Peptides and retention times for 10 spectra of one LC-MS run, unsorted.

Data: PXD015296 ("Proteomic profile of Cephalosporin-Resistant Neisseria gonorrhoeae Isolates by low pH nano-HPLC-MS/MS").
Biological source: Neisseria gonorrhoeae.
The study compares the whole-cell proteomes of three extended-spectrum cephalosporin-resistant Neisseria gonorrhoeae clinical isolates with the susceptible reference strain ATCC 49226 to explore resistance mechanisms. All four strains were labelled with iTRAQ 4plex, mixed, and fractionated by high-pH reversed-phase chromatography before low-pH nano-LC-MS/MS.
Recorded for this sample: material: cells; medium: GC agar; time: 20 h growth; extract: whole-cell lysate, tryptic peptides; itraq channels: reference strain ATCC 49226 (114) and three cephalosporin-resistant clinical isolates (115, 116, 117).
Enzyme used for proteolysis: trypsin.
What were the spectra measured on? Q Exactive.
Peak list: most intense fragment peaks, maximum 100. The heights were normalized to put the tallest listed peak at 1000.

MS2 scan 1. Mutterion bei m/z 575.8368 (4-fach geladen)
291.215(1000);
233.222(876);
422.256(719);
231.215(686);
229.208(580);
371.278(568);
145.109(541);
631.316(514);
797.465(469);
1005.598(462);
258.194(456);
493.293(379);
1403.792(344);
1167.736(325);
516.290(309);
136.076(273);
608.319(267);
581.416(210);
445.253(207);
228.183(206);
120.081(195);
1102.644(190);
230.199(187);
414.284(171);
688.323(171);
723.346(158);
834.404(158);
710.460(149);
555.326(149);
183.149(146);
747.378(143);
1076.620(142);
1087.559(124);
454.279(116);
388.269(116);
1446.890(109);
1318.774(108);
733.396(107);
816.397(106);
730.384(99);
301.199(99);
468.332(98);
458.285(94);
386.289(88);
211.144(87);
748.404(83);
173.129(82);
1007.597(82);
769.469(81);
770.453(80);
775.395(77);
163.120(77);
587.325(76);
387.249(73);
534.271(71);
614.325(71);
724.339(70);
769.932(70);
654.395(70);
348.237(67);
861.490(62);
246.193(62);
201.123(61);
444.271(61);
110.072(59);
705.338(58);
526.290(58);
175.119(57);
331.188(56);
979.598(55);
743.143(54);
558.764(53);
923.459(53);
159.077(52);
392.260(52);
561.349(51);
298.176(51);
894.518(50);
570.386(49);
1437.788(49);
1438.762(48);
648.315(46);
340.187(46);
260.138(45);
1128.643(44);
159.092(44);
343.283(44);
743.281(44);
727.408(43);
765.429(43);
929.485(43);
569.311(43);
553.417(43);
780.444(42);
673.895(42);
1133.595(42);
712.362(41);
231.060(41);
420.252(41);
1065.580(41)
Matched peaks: 291.215 (y(1)+ +K[iTRAQ4plex]) | 422.256 (y(2)+ +M) | 493.293 (y(3)+ +A) | 608.319 (y(4)+ +D) | 723.346 (y(5)+ +D) | 923.459 (y(7)+ +SL) | 1133.595 (y(9)+ +PL) | 258.194 (b(1)+ +[iTRAQ4plex]-L) | 371.278 (b(2)+ +I) | 468.332 (b(3)+ +P) | 581.416 (b(4)+ +L) | 710.460 (b(5)+ +E) | 1167.736 (b(8)+ +ANK[iTRAQ4plex]) | 705.338 (y(5)-H2O+) | 1446.890 (b(11)-H2O+) | 230.199 (a(1)+) | 343.283 (a(2)+) | 553.417 (a(4)+) | 298.176 (internal-PLS) | 340.187 (internal-PLE) | 458.285 (internal-ANK[iTRAQ4plex]) | 526.290 (internal-PLSLD) | 587.325 (internal-EANK[iTRAQ4plex]) | 797.465 (internal-PLEANK[iTRAQ4plex]) | 145.109 (whole tag)
Candidate peptides:
- [iTRAQ4plex]-LIPLEANK[iTRAQ4plex]PLSLDDAMK[iTRAQ4plex] - very high
tR = 76.3 min

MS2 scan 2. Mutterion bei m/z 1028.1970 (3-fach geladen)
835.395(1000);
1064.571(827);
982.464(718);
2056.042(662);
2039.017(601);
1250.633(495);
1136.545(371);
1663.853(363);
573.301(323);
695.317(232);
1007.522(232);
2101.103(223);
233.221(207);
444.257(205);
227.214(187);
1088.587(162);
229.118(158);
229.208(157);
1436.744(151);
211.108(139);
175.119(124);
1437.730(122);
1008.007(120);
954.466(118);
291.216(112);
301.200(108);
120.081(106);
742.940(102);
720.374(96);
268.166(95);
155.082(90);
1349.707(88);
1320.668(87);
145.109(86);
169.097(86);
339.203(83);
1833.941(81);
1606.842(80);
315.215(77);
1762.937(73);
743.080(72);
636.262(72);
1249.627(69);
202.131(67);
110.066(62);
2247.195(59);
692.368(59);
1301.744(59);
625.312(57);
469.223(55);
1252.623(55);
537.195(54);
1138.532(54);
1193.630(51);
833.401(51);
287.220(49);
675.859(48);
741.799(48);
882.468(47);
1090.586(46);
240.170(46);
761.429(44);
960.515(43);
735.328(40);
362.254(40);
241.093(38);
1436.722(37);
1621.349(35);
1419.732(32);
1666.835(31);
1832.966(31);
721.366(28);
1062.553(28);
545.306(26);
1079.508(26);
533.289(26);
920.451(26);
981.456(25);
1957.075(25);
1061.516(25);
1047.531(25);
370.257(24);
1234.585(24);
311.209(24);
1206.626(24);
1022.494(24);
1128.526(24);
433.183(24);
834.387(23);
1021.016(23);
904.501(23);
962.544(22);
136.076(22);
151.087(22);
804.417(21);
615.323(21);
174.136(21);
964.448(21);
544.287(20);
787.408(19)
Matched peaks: 175.119 (y(1)+ +R) | 469.223 (y(3)+ +MY) | 695.317 (y(5)+ +PE) | 1064.571 (y(7)+ +PK[iTRAQ4plex]) | 1193.630 (y(8)+ +E) | 1250.633 (y(9)+ +G) | 1349.707 (y(10)+ +V) | 1436.722 (y(11)+ +S) | 1606.842 (y(13)+ +GL) | 1663.853 (y(14)+ +G) | 1762.937 (y(15)+ +V) | 1833.941 (y(16)+ +A) | 2101.103 (y(19)+ +PGL) | 202.131 (b(1)+ +[iTRAQ4plex]-G) | 315.215 (b(2)+ +L) | 444.257 (b(3)+ +E) | 573.301 (b(4)+ +E) | 720.374 (b(5)+ +F) | 835.395 (b(6)+ +D) | 982.464 (b(7)+ +F) | 1079.508 (b(8)+ +P) | 1136.545 (b(9)+ +G) | 1249.627 (b(10)+ +L) | 1320.668 (b(11)+ +A) | 1419.732 (b(12)+ +V) | 1832.966 (b(17)+) | 1047.531 (y(7)-NH3+) | 964.448 (b(7)-H2O+) | 1061.516 (b(8)-H2O+) | 174.136 (a(1)+) | 287.220 (a(2)+) | 545.306 (a(4)+) | 954.466 (a(7)+) | 155.082 (internal-PG) | 268.166 (internal-PGL) | 339.203 (internal-PGLA) | 370.257 (internal-PK[iTRAQ4plex]) | 120.081 (imm. F) | 136.076 (imm. Y) | 145.109 (whole tag)
Candidate peptides:
- [iTRAQ4plex]-GLEEFDFPGLAVGGLSVGEPK[iTRAQ4plex]PEMYR - very high
tR = 98.2 min

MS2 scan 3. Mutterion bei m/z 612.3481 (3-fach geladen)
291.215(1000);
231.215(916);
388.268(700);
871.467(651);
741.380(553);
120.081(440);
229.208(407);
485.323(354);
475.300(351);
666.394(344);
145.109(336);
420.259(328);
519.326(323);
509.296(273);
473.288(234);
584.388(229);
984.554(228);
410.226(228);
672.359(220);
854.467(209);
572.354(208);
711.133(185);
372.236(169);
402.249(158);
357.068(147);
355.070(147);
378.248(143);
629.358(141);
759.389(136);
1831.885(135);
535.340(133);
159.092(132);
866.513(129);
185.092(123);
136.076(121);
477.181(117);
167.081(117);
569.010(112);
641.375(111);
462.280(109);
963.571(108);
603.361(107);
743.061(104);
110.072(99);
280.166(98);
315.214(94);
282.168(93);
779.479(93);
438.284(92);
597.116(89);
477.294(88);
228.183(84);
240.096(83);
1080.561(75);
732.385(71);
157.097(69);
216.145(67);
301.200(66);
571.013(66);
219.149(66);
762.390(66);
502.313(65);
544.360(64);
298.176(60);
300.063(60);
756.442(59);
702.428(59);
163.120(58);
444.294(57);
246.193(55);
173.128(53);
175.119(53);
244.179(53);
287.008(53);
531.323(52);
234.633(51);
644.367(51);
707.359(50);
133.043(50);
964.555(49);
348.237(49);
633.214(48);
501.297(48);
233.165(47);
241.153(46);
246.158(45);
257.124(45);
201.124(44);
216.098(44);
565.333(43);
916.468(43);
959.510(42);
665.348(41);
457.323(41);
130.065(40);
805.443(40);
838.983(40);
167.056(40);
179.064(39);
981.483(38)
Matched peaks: 291.215 (y(1)+ +K[iTRAQ4plex]) | 420.259 (y(2)+ +E) | 519.326 (y(3)+ +V) | 666.394 (y(4)+ +F) | 779.479 (y(5)+ +L) | 866.513 (y(6)+ +S) | 963.571 (y(7)+ +P) | 282.168 (b(1)+ +[iTRAQ4plex]-H) | 410.226 (b(2)+ +Q) | 509.296 (b(3)+ +V) | 672.359 (b(4)+ +Y) | 759.389 (b(5)+ +S) | 402.249 (y(2)-H2O+) | 741.380 (b(5)-H2O+) | 854.467 (b(6)-H2O+) | 644.367 (a(4)+) | 280.166 (internal-SIP-H2O) | 298.176 (internal-SIP) | 110.072 (imm. H) | 120.081 (imm. F) | 136.076 (imm. Y) | 145.109 (whole tag)
Candidate peptides:
- [iTRAQ4plex]-HQVYSIPSLFVEK[iTRAQ4plex] - very high
Apparently also in the isolation window: [iTRAQ4plex]-VQLVGDDLFVTNPK[iTRAQ4plex], charge 3, m/z 611.68; its peaks: 372.236 (b(2)+) | 388.268 (y(2)+) | 485.323 (b(3)+) | 502.313 (y(3)+) | 584.388 (b(4)+) | 603.361 (y(4)+) | 702.428 (y(5)+) | 756.442 (b(6)+) | 871.467 (b(7)+) | 984.554 (b(8)+)
tR = 75.1 min

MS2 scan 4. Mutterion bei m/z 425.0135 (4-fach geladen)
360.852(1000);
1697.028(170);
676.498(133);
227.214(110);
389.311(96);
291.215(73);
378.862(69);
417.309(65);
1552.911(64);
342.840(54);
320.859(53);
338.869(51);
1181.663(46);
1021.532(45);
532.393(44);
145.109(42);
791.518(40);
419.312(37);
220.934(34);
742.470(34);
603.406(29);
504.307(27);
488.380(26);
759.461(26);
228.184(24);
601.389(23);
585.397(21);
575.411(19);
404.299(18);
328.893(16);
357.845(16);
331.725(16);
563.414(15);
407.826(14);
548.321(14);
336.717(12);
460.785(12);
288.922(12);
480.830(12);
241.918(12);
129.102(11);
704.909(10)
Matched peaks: 291.215 (y(1)+ +K[iTRAQ4plex]) | 563.414 (y(2)+ +K[iTRAQ4plex]) | 676.498 (y(3)+ +L) | 791.518 (y(4)+ +D) | 460.785 (y(5)++ +E) | 504.307 (y(6)++ +S) | 1181.663 (y(8)+ +SS) | 417.309 (b(1)+ +[iTRAQ4plex]-K[iTRAQ4plex]) | 603.406 (b(3)+ +VS) | 1021.532 (b(7)+) | 585.397 (b(3)-H2O+) | 336.717 (b(4)-H2O++) | 759.461 (b(5)-H2O+) | 389.311 (a(1)+) | 488.380 (a(2)+) | 575.411 (a(3)+) | 1697.028 (parent+) | 145.109 (whole tag)
Candidate peptides:
- [iTRAQ4plex]-K[iTRAQ4plex]VSSSEDLK[iTRAQ4plex]K[iTRAQ4plex] - very high
tR = 21.6 min

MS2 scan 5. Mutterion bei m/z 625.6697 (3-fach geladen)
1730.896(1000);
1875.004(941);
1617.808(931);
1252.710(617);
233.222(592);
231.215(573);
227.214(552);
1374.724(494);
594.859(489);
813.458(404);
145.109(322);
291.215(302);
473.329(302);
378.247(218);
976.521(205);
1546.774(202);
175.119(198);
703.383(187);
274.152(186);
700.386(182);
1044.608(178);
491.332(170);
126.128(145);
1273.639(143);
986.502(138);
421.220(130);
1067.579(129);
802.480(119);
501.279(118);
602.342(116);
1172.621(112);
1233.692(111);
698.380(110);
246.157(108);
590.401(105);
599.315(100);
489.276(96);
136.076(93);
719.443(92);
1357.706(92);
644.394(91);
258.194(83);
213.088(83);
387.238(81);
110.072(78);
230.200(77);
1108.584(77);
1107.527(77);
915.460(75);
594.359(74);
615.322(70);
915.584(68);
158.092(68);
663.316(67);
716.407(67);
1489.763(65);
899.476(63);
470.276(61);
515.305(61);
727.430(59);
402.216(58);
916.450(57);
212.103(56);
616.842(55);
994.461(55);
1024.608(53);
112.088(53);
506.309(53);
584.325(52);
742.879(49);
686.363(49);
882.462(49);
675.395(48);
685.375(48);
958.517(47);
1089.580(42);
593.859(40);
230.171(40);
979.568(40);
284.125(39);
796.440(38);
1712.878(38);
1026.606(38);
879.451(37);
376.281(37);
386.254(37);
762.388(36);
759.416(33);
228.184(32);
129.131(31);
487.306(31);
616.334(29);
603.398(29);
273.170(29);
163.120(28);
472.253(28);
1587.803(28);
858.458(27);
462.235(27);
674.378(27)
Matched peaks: 175.119 (y(1)+ +R) | 489.276 (y(5)+) | 716.407 (y(7)+ +NI) | 813.458 (y(8)+ +P) | 976.521 (y(9)+ +Y) | 1374.724 (y(13)+) | 1489.763 (y(14)+ +D) | 1546.774 (y(15)+ +G) | 1617.808 (y(16)+ +A) | 258.194 (b(1)+ +[iTRAQ4plex]-I) | 386.254 (b(3)+ +AG) | 501.279 (b(4)+ +D) | 615.322 (b(5)+ +N) | 686.363 (b(6)+ +A) | 899.476 (b(8)+ +GR) | 1273.639 (b(11)+ +YPN) | 1587.803 (b(15)+) | 158.092 (y(1)-NH3+) | 472.253 (y(5)-NH3+) | 958.517 (y(9)-H2O+) | 1172.621 (y(11)-NH3+) | 1357.706 (y(13)-NH3+) | 882.462 (b(8)-NH3+) | 230.200 (a(1)+) | 1875.004 (parent+) | 112.088 (imm. R-NH3) | 136.076 (imm. Y) | 145.109 (whole tag)
Candidate peptides:
- [iTRAQ4plex]-IAGDNAGRYPNIGSGLR - very high
tR = 49.9 min

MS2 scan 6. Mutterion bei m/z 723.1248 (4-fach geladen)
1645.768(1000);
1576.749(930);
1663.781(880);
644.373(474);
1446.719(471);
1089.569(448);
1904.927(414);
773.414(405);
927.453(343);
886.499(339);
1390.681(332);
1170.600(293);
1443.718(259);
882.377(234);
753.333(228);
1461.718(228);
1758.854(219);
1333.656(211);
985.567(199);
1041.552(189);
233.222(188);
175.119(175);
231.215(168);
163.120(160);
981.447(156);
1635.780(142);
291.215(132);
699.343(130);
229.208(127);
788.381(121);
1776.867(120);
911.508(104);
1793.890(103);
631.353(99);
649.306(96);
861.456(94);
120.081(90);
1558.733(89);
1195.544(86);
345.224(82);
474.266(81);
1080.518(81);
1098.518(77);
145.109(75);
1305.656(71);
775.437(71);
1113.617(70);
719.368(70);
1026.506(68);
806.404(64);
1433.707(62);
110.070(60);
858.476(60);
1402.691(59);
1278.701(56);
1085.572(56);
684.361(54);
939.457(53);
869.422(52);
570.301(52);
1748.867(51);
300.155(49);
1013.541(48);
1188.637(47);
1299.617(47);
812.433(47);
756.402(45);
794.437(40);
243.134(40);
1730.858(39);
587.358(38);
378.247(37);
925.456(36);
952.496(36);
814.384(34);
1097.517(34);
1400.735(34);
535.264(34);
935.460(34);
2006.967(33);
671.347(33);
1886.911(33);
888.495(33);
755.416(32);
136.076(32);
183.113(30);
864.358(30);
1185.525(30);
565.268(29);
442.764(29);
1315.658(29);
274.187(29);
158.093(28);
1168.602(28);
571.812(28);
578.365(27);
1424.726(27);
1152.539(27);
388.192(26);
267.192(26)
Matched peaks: 175.119 (y(1)+ +R) | 274.187 (y(2)+ +V) | 345.224 (y(3)+ +A) | 474.266 (y(4)+ +E) | 644.373 (y(6)+ +GL) | 773.414 (y(7)+ +E) | 886.499 (y(8)+ +L) | 985.567 (y(9)+ +V) | 1113.617 (y(10)+ +Q) | 1041.552 (b(6)+) | 1170.600 (b(7)+ +E) | 1333.656 (b(8)+ +Y) | 1390.681 (b(9)+ +G) | 1461.718 (b(10)+ +A) | 1576.749 (b(11)+ +D) | 1663.781 (b(12)+ +S) | 1776.867 (b(13)+ +I) | 1904.927 (b(14)+ +Q) | 158.093 (y(1)-NH3+) | 1315.658 (b(8)-H2O+) | 1443.718 (b(10)-H2O+) | 1558.733 (b(11)-H2O+) | 1645.768 (b(12)-H2O+) | 1758.854 (b(13)-H2O+) | 1886.911 (b(14)-H2O+) | 1635.780 (a(12)+) | 1748.867 (a(13)+) | 243.134 (internal-LE) | 300.155 (internal-LEG) | 110.070 (imm. H) | 136.076 (imm. Y) | 145.109 (whole tag)
Candidate peptides:
- [iTRAQ4plex]-TEQK[iTRAQ4plex]HEEYGADSIQVLEGLEAVR - very high
tR = 78.6 min

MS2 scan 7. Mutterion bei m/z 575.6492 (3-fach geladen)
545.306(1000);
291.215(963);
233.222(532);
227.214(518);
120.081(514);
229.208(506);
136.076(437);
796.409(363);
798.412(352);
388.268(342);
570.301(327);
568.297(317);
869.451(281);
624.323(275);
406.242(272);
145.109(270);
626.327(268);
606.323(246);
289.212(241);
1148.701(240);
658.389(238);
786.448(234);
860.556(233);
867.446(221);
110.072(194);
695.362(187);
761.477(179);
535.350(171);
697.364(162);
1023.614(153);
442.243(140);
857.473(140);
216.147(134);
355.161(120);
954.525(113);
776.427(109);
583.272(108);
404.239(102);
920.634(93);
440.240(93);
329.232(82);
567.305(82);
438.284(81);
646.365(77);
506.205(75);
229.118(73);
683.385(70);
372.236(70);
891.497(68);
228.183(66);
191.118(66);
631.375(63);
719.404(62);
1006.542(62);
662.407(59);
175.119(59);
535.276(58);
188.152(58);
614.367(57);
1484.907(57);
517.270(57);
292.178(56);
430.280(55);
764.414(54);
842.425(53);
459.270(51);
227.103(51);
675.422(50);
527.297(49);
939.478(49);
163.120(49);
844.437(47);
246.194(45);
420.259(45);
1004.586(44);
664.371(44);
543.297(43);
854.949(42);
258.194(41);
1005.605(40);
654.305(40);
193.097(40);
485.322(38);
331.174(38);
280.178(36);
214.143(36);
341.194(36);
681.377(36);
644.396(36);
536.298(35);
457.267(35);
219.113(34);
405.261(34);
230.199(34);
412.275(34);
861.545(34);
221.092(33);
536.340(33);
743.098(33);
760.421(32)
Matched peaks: 291.215 (y(1)+ +K[iTRAQ4plex]) | 406.242 (y(2)+ +D) | 606.323 (y(4)+ +AE) | 719.404 (y(5)+ +L) | 776.427 (y(6)+ +G) | 216.147 (b(1)+ +[iTRAQ4plex]-A) | 329.232 (b(2)+ +I) | 430.280 (b(3)+ +T) | 545.306 (b(4)+ +D) | 658.389 (b(5)+ +I) | 786.448 (b(6)+ +Q) | 1006.542 (b(8)+ +YG) | 517.270 (y(3)-H2O+) | 527.297 (b(4)-H2O+) | 188.152 (a(1)+) | 136.076 (imm. Y) | 145.109 (whole tag)
Candidate peptides:
- [iTRAQ4plex]-AITDIQYGLAEDK[iTRAQ4plex] - very high
Apparently also in the isolation window: [iTRAQ4plex]-K[iTRAQ4plex]SGTVVYLHAPPETLLER, charge 4, m/z 575.33; its peaks: 175.119 (y(1)+) | 631.375 (y(5)+) | 662.407 (b(4)+) | 760.421 (y(6)+) | 761.477 (b(5)+) | 857.473 (y(7)+) | 954.525 (y(8)+) | 1023.614 (b(7)+)
tR = 63.2 min

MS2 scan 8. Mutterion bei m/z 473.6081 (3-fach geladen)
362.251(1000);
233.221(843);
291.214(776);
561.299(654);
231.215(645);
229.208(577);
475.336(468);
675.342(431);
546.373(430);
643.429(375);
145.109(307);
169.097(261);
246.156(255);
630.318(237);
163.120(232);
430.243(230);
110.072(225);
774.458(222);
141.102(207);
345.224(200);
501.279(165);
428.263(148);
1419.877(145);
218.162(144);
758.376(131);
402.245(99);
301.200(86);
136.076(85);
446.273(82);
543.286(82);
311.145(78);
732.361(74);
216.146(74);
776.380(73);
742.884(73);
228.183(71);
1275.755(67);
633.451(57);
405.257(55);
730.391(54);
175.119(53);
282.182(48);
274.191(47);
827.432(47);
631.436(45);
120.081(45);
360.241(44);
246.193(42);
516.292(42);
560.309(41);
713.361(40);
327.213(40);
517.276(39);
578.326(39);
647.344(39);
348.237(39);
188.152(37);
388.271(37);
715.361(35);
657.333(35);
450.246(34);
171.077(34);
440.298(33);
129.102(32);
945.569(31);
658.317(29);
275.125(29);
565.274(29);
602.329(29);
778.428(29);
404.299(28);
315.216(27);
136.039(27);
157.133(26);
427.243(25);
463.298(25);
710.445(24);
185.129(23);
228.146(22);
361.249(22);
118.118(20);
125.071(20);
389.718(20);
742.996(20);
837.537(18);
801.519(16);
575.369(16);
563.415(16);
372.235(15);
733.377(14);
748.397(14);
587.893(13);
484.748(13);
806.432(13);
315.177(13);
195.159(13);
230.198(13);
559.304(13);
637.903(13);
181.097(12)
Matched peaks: 291.214 (y(1)+ +K[iTRAQ4plex]) | 362.251 (y(2)+ +A) | 475.336 (y(3)+ +I) | 546.373 (y(4)+ +A) | 643.429 (y(5)+ +P) | 246.156 (b(1)+ +[iTRAQ4plex]-T) | 345.224 (b(2)+ +V) | 446.273 (b(3)+ +T) | 561.299 (b(4)+ +D) | 675.342 (b(5)+ +N) | 274.191 (y(1)-NH3+) | 578.326 (y(10)-H2O++) | 327.213 (b(2)-H2O+) | 428.263 (b(3)-H2O+) | 543.286 (b(4)-H2O+) | 657.333 (b(5)-H2O+) | 658.317 (b(5)-NH3+) | 758.376 (b(6)-H2O+) | 218.162 (a(1)+) | 647.344 (a(5)+) | 141.102 (internal-PA-CO) | 157.133 (internal-AI-CO) | 169.097 (internal-PA) | 185.129 (internal-AI) | 282.182 (internal-PAI) | 145.109 (whole tag)
Candidate peptides:
- [iTRAQ4plex]-TVTDNTPAIAK[iTRAQ4plex] - very high
tR = 34.5 min

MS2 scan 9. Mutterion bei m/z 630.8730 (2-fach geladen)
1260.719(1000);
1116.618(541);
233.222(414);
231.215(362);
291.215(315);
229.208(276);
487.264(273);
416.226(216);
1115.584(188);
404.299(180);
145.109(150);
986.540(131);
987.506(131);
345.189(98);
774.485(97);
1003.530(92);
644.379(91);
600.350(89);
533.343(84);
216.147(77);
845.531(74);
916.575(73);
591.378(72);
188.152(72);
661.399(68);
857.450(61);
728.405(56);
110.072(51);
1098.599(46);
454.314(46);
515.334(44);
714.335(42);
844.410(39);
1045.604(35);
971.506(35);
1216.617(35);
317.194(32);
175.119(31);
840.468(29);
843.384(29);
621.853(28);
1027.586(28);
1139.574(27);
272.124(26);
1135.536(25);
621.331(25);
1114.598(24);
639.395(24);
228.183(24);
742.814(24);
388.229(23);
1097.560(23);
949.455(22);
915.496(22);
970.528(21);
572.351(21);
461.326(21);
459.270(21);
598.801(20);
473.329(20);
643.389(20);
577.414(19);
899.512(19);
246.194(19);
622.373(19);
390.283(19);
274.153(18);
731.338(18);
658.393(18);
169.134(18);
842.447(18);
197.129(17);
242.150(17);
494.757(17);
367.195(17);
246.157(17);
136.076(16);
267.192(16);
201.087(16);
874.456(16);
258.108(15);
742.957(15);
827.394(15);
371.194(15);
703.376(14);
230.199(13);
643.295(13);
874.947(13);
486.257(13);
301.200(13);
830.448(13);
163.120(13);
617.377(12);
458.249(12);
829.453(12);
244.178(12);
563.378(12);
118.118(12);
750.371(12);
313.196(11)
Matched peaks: 291.215 (y(1)+ +K[iTRAQ4plex]) | 404.299 (y(2)+ +L) | 533.343 (y(3)+ +E) | 661.399 (y(4)+ +Q) | 774.485 (y(5)+ +L) | 1045.604 (y(8)+ +EAA) | 216.147 (b(1)+ +[iTRAQ4plex]-A) | 345.189 (b(2)+ +E) | 416.226 (b(3)+ +A) | 487.264 (b(4)+ +A) | 600.350 (b(5)+ +L) | 728.405 (b(6)+ +Q) | 857.450 (b(7)+ +E) | 970.528 (b(8)+ +L) | 515.334 (y(3)-H2O+) | 643.389 (y(4)-H2O+) | 644.379 (y(4)-NH3+) | 1027.586 (y(8)-H2O+) | 188.152 (a(1)+) | 317.194 (a(2)+) | 388.229 (a(3)+) | 459.270 (a(4)+) | 572.351 (a(5)+) | 829.453 (a(7)+) | 272.124 (internal-EAA) | 371.194 (internal-LQE) | 145.109 (whole tag)
Candidate peptides:
- [iTRAQ4plex]-AEAALQELK[iTRAQ4plex] - very high
tR = 50.0 min

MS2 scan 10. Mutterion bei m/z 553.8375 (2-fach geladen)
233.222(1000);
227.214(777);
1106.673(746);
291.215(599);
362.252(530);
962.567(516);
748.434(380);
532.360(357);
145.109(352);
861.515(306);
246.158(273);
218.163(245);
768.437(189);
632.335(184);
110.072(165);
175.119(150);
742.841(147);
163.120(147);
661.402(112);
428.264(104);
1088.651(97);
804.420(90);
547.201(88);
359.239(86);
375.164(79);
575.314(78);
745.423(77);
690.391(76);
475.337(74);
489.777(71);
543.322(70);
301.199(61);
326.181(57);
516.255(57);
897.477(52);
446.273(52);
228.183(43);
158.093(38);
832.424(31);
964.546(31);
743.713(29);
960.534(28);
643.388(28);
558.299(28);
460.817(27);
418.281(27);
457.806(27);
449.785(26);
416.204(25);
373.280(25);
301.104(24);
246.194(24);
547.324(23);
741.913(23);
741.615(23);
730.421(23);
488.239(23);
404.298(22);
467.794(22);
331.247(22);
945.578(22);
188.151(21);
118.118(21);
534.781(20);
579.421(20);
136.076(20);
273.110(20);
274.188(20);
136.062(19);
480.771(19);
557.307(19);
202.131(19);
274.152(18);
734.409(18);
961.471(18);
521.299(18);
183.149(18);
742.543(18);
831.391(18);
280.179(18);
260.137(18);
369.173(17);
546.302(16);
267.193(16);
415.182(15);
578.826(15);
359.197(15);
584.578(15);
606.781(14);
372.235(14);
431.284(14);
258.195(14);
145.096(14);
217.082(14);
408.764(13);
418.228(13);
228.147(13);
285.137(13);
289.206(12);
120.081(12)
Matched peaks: 291.215 (y(1)+ +K[iTRAQ4plex]) | 362.252 (y(2)+ +A) | 475.337 (y(3)+ +I) | 532.360 (y(4)+ +G) | 661.402 (y(5)+ +E) | 748.434 (y(6)+ +S) | 861.515 (y(7)+ +L) | 246.158 (b(1)+ +[iTRAQ4plex]-T) | 359.239 (b(2)+ +L) | 446.273 (b(3)+ +S) | 575.314 (b(4)+ +E) | 632.335 (b(5)+ +G) | 745.423 (b(6)+ +I) | 274.188 (y(1)-NH3+) | 643.388 (y(5)-H2O+) | 730.421 (y(6)-H2O+) | 428.264 (b(3)-H2O+) | 557.307 (b(4)-H2O+) | 218.163 (a(1)+) | 331.247 (a(2)+) | 418.281 (a(3)+) | 547.324 (a(4)+) | 1106.673 (parent+) | 145.109 (whole tag)
Candidate peptides:
- [iTRAQ4plex]-TLSEGIAK[iTRAQ4plex] - very high
tR = 33.4 min